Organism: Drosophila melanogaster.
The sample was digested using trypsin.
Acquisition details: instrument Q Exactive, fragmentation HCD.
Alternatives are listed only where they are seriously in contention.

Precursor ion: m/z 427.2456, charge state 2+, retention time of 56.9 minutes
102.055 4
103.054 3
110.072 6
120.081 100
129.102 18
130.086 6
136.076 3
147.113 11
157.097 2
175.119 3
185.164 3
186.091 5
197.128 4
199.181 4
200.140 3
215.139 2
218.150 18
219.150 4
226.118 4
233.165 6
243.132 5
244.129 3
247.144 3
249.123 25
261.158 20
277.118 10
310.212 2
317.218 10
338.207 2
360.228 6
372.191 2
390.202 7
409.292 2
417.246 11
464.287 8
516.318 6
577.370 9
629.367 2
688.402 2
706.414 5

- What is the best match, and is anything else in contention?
  FELFVAK (prob. 99%)

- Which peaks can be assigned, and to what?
  immonium F = 120.08 | a2 = 249.12 | int. LF = 261.16 | y2 = 218.15 | y1-H2O = 129.10 | y1 = 147.11 | y3 = 317.22 | b2 = 277.12 | y5 = 577.37 | y4 = 464.29 | b3 = 390.20 | int. LF-CO = 233.17 | int. LFV = 360.23 | y1-NH3 = 130.09 | int. EL = 243.13 | y6 = 706.41 | immonium E = 102.06 | int. FV-CO = 219.15 | int. FV = 247.14 | y2-H2O = 200.14 | b3-H2O = 372.19 | int. EL-CO = 215.14 | y6-H2O = 688.40

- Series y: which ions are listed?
  y1, y2, y3, y4, y5 and y6.

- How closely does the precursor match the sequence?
  The m/z calculates to 427.2445, so the error is +2.5 ppm.